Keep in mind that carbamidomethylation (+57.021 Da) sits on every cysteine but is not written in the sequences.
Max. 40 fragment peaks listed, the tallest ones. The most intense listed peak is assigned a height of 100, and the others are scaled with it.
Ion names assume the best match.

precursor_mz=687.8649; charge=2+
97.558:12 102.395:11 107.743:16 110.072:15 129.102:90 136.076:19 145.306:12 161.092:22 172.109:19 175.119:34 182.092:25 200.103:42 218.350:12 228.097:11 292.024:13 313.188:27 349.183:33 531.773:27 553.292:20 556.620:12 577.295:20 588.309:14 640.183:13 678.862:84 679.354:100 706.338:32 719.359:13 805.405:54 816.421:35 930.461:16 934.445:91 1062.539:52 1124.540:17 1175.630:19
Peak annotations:
  175.119 y(1)+
  349.183 y(3)+
  577.295 y(5)+
  706.338 y(6)+
  805.405 y(7)+
  934.445 y(8)+
  1062.539 y(9)+
  531.773 y(9)++
  1175.630 y(10)+
  588.309 y(10)++
  200.103 b(2)+
  313.188 b(3)+
  182.092 b(2)-H2O+
  553.292 b(5)-NH3+
  172.109 a(2)+
  678.862 p-H2O++
  679.354 p-NH3++
What it could be:
#1 QALKEVELDSSR | 0.99
PTMs: none
Formula: C57H99N17O22
Share of listed intensity explained: 67%
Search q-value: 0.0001
Precursor neutral mass: 1373.715 Da

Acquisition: The material is from Aspergillus brasiliensis CBS 101740. Sample conditions: strain: CBS 101740; material: conidia; treatment: pulsed light; dose: 1.24 J/cm2. Digestion of the proteins employed trypsin. Note that the instrument was Q Exactive HF.